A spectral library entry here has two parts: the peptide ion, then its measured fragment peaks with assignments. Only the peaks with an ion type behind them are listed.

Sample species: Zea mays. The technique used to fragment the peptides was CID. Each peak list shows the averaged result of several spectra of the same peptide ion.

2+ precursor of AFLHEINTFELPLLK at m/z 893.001
470.326|735 y4,
570.288|302 a5,
598.286|910 b5,
599.297|493 b5 iso1,
658.324|290 b11^2,
711.373|668 b6,
712.446|152 y6,
727.396|1000 y12^2,
763.397|162 b13^2,
883.978|195 p-H2O^2,
884.487|462 p-NH3^2,
884.974|327 p-NH3^2 iso1,
926.463|216 b8,
960.552|152 y8,
1073.532|261 b9,
1074.600|295 y9,
1202.566|280 b10,
1316.733|372 y11,
1453.780|225 y12
Estimated confidence: near certain, 99%